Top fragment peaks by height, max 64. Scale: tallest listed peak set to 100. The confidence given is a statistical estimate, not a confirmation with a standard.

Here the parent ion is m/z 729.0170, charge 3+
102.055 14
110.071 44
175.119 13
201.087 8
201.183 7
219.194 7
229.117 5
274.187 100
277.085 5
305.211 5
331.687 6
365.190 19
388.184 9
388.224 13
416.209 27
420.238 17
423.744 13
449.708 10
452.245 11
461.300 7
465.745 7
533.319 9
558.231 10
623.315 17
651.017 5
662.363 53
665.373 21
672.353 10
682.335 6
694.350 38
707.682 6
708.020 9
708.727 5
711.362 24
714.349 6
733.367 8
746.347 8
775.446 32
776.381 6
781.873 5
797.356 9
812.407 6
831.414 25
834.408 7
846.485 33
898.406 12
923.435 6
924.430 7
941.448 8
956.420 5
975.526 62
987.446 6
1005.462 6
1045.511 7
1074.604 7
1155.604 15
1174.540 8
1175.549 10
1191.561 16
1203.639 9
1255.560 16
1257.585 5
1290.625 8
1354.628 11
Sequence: [+304.2054]-M[+15.9949]TEDTLEDVHAFSDVR (almost certain, 99%)
Modifications: an iTRAQ 8-plex tag on the N-terminus and oxidation on M1
Calculated mass: 2184.0312 Da
Mass error: -0.9 ppm
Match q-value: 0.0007
Protein: Uncharacterized protein (PTTT1_LOCUS34483, A0A8J9T7V8)
Taxon: Phaeodactylum tricornutum
Order not shown by the fragments: T2-E3, F12-D14
Assigned peaks: 274.187 y2+; 110.071 H immonium; 694.350 y6+; 416.209 y7++; 831.414 y7+; 623.315 y5+; 1255.560 b8+; 1191.561 b8-CH4SO+; 102.055 E immonium; 175.119 y1+; 898.406 b5+; 452.245 b1+; 1354.628 b9+; 1175.549 y10+ iso1; 708.020 p-CH4SO+++ iso1; 797.356 b4+; 733.367 b4-CH4SO+; 1290.625 b9-CH4SO+; 1174.540 y10+; 746.347 b10++; 1045.511 y9+; 465.745 y8++; 834.408 b5-CH4SO+; 682.335 b3+; 707.682 p-CH4SO+++; 781.873 b11++; 305.211 intact tag; 956.420 b14++

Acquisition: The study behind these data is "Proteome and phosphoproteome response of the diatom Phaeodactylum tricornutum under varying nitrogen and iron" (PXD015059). Sample origin: Phaeodactylum tricornutum. Conditions of this sample: material: cells. Proteolysis was carried out with trypsin. Spectra from LTQ Orbitrap Velos.